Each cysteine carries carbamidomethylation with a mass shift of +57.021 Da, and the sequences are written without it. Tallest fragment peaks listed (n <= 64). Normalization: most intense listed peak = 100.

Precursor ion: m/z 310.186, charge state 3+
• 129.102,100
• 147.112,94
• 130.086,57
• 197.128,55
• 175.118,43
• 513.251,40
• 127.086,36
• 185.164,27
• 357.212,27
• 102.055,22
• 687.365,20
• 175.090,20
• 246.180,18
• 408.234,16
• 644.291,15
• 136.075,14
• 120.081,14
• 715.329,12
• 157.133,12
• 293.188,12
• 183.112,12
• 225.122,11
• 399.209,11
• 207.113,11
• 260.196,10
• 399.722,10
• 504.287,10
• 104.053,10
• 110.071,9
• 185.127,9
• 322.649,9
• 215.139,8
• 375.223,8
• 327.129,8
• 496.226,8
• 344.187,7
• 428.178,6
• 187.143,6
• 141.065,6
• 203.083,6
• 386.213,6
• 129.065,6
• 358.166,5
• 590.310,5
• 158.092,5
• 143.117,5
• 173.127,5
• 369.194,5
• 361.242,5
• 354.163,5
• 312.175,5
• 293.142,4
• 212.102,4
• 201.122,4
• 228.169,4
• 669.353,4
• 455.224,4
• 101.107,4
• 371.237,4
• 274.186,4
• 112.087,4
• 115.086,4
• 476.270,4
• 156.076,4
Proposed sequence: IKPNDTIK
Conf.: confident
Other candidates: none
Calculated mass: 927.5389 Da; Explained intensity: 38%; Bond coverage: 7 of 7; Neutral mass: 927.536 Da; Residues the ladder does not order: none
Assignments:
147.112 y1
260.196 y2
361.242 y3
476.270 y4
590.310 y5
687.365 y6
344.187 y6(2+)
408.234 y7(2+)
669.353 b6
129.102 y1-18
130.086 y1-17
399.722 y7-17(2+)
327.129 int PND
428.178 int PNDT
455.224 int KPND
101.107 imm K

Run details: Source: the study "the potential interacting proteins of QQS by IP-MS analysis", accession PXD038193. Sampled organism(s): Arabidopsis thaliana. Sample conditions: material: anthers; time: flower stage 12-15; genotype: QQS overexpression (35S:QQS-GFP); extract: anti-GFP immunoprecipitation. Digest: trypsin. Instrument: LTQ (fragmentation by HCD).